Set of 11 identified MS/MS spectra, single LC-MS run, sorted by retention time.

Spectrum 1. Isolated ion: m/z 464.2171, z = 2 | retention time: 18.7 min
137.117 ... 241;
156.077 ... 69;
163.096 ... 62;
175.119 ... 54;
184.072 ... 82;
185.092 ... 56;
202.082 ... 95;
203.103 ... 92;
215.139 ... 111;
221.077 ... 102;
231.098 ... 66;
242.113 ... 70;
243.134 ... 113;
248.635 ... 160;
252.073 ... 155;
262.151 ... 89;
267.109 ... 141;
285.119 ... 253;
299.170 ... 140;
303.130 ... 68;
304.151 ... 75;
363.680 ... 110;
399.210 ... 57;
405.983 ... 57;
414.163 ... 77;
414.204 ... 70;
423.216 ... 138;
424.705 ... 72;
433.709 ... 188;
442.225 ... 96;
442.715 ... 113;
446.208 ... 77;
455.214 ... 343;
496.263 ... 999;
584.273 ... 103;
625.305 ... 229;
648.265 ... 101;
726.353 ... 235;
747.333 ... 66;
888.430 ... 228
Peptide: (carb)-GTTEPHSR
Assignment confidence: secure, 99%
Monoisotopic mass: 926.4206 Da
Explained intensity: 57%
Taxon: Homo sapiens
Peaks accounted for: y1+ at 175.119, b2-H2O+ at 184.072, internal TT-H2O at 185.092, b2+ at 202.082, internal TT at 203.103, internal TE at 231.098, y4++ at 248.635, y2+ at 262.151, b3-H2O+ at 285.119, b3+ at 303.130, y5-H2O++ at 304.151, y6++ at 363.680, y3+ at 399.210, b4-H2O+ at 414.163, y7++ at 414.204, precursor-H2O++ at 455.214, y4+ at 496.263, y5+ at 625.305, y6+ at 726.353

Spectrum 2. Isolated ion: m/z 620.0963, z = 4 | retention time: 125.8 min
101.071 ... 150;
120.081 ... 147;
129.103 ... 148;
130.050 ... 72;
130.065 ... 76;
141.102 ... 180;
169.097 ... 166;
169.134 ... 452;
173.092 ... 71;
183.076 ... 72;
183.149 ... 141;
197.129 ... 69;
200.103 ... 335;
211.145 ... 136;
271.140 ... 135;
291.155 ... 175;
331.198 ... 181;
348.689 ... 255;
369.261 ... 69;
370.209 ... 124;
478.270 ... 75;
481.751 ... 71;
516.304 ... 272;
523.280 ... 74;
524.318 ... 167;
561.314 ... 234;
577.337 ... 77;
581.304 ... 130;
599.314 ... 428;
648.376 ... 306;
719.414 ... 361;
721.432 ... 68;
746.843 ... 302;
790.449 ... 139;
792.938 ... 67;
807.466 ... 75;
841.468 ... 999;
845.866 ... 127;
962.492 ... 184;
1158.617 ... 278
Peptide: AQAVTQPVPLANKPVPAQSTFPSK at M+1
Assignment confidence: probable, 90%
Monoisotopic mass: 2475.3486 Da
Explained intensity: 67%
Taxon: Homo sapiens
Peaks accounted for: imm(Q) at 101.071, imm(F) at 120.081, y1-H2O+ at 129.103, internal PA-CO at 141.102, internal PA at 169.097, internal PV-CO at 169.134, b2-NH3+ at 183.076, internal PL-CO at 183.149, internal PV at 197.129, b2+ at 200.103, internal PL at 211.145, b3+ at 271.140, y3+ at 331.198, b4+ at 370.209, y4+ at 478.270, y9++ at 481.751, internal PLANK at 524.318, y16+++ at 561.314, b6-H2O+ at 581.304, b6+ at 599.314, y15++ at 792.938, y16++ at 841.468, y9+ at 962.492, y11+ at 1158.617

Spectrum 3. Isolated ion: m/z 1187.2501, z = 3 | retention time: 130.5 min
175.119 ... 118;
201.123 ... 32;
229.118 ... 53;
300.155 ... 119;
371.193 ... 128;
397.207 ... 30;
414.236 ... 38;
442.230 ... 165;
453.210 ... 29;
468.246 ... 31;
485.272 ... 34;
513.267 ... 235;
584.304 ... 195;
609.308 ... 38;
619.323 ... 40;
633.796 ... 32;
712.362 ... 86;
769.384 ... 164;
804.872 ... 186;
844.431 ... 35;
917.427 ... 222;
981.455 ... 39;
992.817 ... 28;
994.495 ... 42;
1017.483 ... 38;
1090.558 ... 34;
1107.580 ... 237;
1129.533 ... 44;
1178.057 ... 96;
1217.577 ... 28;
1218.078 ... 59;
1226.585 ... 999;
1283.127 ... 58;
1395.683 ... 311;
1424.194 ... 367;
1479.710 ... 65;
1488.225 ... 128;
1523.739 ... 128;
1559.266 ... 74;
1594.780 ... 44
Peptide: DLAAAAAQGPQLPPPQAQPQPSGTGGGVSGQDRYDR at M+1
Assignment confidence: probable, 90%
Monoisotopic mass: 3557.7247 Da
Explained intensity: 97%
Taxon: Homo sapiens
Peaks accounted for: y1+ at 175.119, a2+ at 201.123, b2+ at 229.118, b3+ at 300.155, b4+ at 371.193, a5+ at 414.236, b5+ at 442.230, y3+ at 453.210, a6+ at 485.272, b6+ at 513.267, b7+ at 584.304, y4+ at 609.308, internal PPPQAQ at 619.323, y12++ at 633.796, b8+ at 712.362, b9+ at 769.384, y16++ at 804.872, y18++ at 917.427, y19++ at 981.455, b11+ at 994.495, b12-NH3+ at 1090.558, b12+ at 1107.580, y22++ at 1129.533, y23++ at 1178.057, y24-H2O++ at 1217.577, y24-NH3++ at 1218.078, y24++ at 1226.585, y25++ at 1283.127, y27++ at 1395.683, y28++ at 1424.194, y29-NH3++ at 1479.710, y29++ at 1488.225, y30++ at 1523.739, y31++ at 1559.266, y32++ at 1594.780

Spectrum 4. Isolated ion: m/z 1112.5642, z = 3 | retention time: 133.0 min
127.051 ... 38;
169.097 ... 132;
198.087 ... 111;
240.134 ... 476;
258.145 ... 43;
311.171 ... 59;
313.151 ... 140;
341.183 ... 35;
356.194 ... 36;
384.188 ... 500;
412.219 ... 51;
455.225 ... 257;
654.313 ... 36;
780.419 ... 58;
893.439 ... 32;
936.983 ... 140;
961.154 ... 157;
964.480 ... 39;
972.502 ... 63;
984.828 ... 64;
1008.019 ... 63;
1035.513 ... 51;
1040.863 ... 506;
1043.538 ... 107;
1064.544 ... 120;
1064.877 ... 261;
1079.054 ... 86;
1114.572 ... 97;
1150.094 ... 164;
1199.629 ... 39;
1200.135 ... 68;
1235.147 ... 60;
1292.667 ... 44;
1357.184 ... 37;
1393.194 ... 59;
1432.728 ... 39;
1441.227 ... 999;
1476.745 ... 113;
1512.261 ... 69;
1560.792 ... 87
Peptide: (carb)-TAPAAPAEDAVAAAAAAPSEPSEPSRPSPQPKPR
Assignment confidence: probable, 90%
Monoisotopic mass: 3334.6542 Da
Explained intensity: 87%
Taxon: Homo sapiens
Peaks accounted for: internal AP at 169.097, b2-H2O+ at 198.087, internal APA at 240.134, internal APAA at 311.171, b3+ at 313.151, a4+ at 356.194, b4+ at 384.188, b5+ at 455.225, y14++ at 780.419, y17++ at 936.983, y18++ at 972.502, y19++ at 1008.019, y32+++ at 1040.863, y20++ at 1043.538, y33+++ at 1064.544, y33+++ M+1 at 1064.877, y21++ at 1079.054, y22++ at 1114.572, y23++ at 1150.094, y24++ at 1199.629, y24++ M+1 at 1200.135, y25++ at 1235.147, y26++ at 1292.667, y27++ at 1357.184, y29++ at 1441.227, y30++ at 1476.745, y31++ at 1512.261

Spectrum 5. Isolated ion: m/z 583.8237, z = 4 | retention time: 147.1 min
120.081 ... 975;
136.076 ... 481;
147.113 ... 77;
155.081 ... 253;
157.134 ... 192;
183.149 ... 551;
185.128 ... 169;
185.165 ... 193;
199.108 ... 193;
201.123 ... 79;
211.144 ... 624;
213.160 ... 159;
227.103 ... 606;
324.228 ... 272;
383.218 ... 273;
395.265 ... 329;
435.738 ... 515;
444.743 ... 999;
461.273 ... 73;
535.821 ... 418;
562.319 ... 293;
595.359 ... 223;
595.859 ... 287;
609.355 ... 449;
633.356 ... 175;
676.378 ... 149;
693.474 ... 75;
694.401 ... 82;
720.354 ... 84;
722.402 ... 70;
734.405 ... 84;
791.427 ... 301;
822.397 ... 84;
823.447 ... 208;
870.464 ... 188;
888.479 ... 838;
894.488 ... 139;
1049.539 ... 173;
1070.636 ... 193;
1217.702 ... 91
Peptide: PLLAPKPQGPAFPEPGTATGSGIK at M+1
Assignment confidence: probable, 90%
Monoisotopic mass: 2330.2634 Da
Explained intensity: 77%
Taxon: Homo sapiens
Peaks accounted for: imm(F) at 120.081, y1+ at 147.113, internal GP at 155.081, internal LA-CO at 157.134, a2+ at 183.149, internal LA at 185.128, internal PE-CO at 199.108, b2+ at 211.144, internal PE at 227.103, b3+ at 324.228, b4+ at 395.265, y10-H2O++ at 435.738, y10++ at 444.743, y5+ at 461.273, b11++ at 535.821, y6+ at 562.319, b12++ at 609.355, y7+ at 633.356, b14++ at 722.402, y8+ at 734.405, y9+ at 791.427, y10-H2O+ at 870.464, y10+ at 888.479, b11+ at 1070.636, b12+ at 1217.702

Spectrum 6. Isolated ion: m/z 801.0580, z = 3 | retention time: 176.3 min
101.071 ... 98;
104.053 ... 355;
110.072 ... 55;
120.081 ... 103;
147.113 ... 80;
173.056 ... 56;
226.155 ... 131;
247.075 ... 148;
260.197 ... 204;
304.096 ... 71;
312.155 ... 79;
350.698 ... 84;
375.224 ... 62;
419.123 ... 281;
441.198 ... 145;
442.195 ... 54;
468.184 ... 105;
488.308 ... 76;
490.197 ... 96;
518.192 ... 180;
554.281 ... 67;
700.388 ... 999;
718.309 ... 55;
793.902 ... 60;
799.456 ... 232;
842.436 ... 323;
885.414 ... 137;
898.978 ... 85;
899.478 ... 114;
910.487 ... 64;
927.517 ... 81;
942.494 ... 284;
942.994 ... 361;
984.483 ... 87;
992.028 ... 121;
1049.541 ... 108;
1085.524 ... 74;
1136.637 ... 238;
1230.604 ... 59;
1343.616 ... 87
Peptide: GDMDVSLPKVEGDMQVPDLDIK
Assignment confidence: secure, 99%
Monoisotopic mass: 2400.1553 Da
Explained intensity: 86%
Taxon: Homo sapiens
Peaks accounted for: imm(Q) at 101.071, imm(M) at 104.053, y1+ at 147.113, b2+ at 173.056, internal PK at 226.155, internal DM at 247.075, y2+ at 260.197, b3+ at 304.096, internal VPD at 312.155, y6++ at 350.698, y3+ at 375.224, b4+ at 419.123, internal PDLD at 441.198, y4+ at 488.308, a5+ at 490.197, b5+ at 518.192, internal PDLDI at 554.281, y6+ at 700.388, b7+ at 718.309, y14++ at 793.902, y7+ at 799.456, y15++ at 842.436, y16++ at 898.978, y16++ M+1 at 899.478, y8-NH3+ at 910.487, y8+ at 927.517, y17++ at 942.494, y17++ M+1 at 942.994, y18++ at 992.028, y19++ at 1049.541, y11+ at 1230.604, b13+ at 1343.616

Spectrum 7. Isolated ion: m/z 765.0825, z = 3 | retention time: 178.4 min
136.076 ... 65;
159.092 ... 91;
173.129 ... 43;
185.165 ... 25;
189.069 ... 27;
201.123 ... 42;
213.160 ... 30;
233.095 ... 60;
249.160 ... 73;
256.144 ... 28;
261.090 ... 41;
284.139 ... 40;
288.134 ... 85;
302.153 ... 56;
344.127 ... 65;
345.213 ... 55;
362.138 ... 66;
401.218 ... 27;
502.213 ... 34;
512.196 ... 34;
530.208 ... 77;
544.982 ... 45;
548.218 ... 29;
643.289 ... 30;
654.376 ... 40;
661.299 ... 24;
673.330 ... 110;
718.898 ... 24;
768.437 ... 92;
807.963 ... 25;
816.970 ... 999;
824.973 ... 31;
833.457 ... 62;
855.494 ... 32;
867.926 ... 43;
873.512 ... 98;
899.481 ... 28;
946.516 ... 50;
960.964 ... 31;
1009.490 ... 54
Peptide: EMTWLPPLSAIQAPGKVEPTK
Assignment confidence: probable, 90%
Monoisotopic mass: 2292.2188 Da
Explained intensity: 69%
Taxon: Homo sapiens
Peaks accounted for: imm(W) at 159.092, internal LS-CO at 173.129, internal LS at 201.123, a2+ at 233.095, b2+ at 261.090, internal TW at 288.134, b3-H2O+ at 344.127, y3+ at 345.213, b3+ at 362.138, internal TWL at 401.218, b4-H2O+ at 530.208, b4+ at 548.218, b5-H2O+ at 643.289, y13-H2O++ at 654.376, b5+ at 661.299, y15++ at 768.437, y16-H2O++ at 807.963, y16++ at 816.970, y8+ at 855.494, y17++ at 873.512

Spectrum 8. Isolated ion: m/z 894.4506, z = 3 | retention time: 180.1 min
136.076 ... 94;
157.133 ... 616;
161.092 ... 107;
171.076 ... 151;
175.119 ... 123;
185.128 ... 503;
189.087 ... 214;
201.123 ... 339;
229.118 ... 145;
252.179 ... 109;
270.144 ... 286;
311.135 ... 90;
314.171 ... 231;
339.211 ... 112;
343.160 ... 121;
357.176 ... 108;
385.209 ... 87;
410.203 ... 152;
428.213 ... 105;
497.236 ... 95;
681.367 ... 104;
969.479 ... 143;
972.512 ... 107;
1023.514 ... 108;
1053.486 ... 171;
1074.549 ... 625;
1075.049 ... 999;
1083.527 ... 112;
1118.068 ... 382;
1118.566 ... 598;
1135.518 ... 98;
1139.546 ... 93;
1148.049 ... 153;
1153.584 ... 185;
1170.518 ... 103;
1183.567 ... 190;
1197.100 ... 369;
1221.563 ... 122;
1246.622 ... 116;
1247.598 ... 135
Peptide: STVSASPLFQSLQISHMTQADLYR at M+1
Assignment confidence: probable, 90%
Monoisotopic mass: 2679.3327 Da
Explained intensity: 54%
Taxon: Homo sapiens
Peaks accounted for: imm(Y) at 136.076, a2+ at 161.092, b2-H2O+ at 171.076, y1+ at 175.119, b2+ at 189.087, b3-H2O+ at 270.144, internal SASP at 343.160, b4-H2O+ at 357.176, b5-H2O+ at 428.213, y16++ at 969.479, y18++ at 1074.549, y18++ M+1 at 1075.049, y19++ at 1118.068, y19++ M+1 at 1118.566, y20++ at 1153.584, y21++ at 1197.100, y10+ at 1221.563

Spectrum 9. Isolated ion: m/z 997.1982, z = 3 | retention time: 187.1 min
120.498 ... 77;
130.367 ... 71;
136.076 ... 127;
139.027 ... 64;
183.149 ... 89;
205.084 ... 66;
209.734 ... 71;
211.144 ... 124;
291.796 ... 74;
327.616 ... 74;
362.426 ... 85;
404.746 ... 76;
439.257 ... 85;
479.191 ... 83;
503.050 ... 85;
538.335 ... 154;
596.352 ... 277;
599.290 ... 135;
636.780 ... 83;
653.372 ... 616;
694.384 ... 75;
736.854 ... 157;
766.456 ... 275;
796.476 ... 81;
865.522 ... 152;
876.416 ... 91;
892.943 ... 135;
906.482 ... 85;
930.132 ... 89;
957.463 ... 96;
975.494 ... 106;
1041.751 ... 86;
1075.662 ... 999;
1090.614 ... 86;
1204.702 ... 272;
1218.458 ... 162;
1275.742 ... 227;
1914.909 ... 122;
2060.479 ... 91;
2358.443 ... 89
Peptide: ALYHNPPLSMGQYLQAEPIVLGPPNLR at M+1
Assignment confidence: probable, 90%
Monoisotopic mass: 2987.5691 Da
Explained intensity: 67%
Taxon: Homo sapiens
Peaks accounted for: imm(Y) at 136.076, internal PL-CO at 183.149, internal PL at 211.144, internal EPIV at 439.257, y10++ at 538.335, y5+ at 596.352, b5+ at 599.290, y6+ at 653.372, b13++ at 736.854, y7+ at 766.456, y8+ at 865.522, b16++ at 892.943, b8+ at 906.482, b17++ at 957.463, y10+ at 1075.662, y11+ at 1204.702, y12+ at 1275.742

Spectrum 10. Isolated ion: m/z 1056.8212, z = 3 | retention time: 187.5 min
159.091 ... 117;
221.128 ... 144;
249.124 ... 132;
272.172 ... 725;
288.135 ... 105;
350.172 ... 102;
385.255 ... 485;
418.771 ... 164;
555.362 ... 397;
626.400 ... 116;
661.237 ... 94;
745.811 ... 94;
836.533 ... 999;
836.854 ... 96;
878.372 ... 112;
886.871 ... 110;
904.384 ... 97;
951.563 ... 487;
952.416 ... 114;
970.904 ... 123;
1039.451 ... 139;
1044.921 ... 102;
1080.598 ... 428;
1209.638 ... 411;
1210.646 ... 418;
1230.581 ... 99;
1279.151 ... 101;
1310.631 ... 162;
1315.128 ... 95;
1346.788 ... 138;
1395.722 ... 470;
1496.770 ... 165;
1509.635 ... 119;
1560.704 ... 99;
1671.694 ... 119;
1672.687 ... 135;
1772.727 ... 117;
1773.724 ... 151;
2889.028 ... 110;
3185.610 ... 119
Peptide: TFTMEGERSPN(deam)EEYTWEEDPLAGIIPR
Assignment confidence: secure, 99%
Monoisotopic mass: 3167.4394 Da
Explained intensity: 80%
Taxon: Homo sapiens
Peaks accounted for: imm(W) at 159.091, a2+ at 221.128, b2+ at 249.124, y2+ at 272.172, internal TW at 288.135, b3+ at 350.172, y3+ at 385.255, y8++ at 418.771, y5+ at 555.362, y6+ at 626.400, y8+ at 836.533, b14++ at 836.854, b15-H2O++ at 878.372, y9+ at 951.563, b8+ at 952.416, b9+ at 1039.451, b17++ at 1044.921, y10+ at 1080.598, y11+ at 1209.638, y11+ M+1 at 1210.646, y12+ at 1395.722, y13+ at 1496.770, b13+ at 1509.635, b14+ at 1672.687, b15+ at 1773.724

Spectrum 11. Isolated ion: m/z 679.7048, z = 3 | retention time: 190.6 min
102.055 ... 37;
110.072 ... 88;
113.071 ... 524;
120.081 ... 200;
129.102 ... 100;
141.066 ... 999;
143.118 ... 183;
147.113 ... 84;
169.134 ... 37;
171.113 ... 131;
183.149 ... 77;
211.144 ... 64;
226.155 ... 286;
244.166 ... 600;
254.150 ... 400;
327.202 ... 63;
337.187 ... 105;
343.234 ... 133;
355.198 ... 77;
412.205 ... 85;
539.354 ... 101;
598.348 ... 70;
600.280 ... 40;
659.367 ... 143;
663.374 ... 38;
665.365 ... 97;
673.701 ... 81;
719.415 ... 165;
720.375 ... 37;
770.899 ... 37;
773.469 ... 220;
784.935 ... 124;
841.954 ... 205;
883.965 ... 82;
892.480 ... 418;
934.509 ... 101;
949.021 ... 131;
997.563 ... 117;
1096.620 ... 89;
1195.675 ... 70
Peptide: (carb)-PLTNMLEVVSHPHPVVPK
Assignment confidence: secure, 99%
Monoisotopic mass: 2036.0877 Da
Explained intensity: 80%
Taxon: Homo sapiens
Peaks accounted for: imm(E) at 102.055, imm(H) at 110.072, a1+ at 113.071, y1-H2O+ at 129.102, b1+ at 141.066, y1+ at 147.113, a2+ at 226.155, y2+ at 244.166, b2+ at 254.150, a3+ at 327.202, b3-H2O+ at 337.187, y3+ at 343.234, b3+ at 355.198, y5+ at 539.354, y11++ at 598.348, b5+ at 600.280, precursor-H2O+++ at 673.701, y13++ at 719.415, y7+ at 773.469, y14++ at 784.935, y15++ at 841.954, y16-NH3++ at 883.965, y16++ at 892.480, y17++ at 949.021, y9+ at 997.563, y10+ at 1096.620

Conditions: The biological material was derived from Homo sapiens. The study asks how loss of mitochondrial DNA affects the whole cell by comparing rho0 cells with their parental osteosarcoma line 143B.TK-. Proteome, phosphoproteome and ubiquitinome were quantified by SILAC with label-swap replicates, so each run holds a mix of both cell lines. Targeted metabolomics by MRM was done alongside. Experimental condition: material: cells; strain: 143B.TK- and its rho0 derivative (mixed); method: SILAC labelling, Q Exactive; silac mix: rho0 cells versus parental 143B.TK- cells. Digest: trypsin. Fragmentation technique: HCD.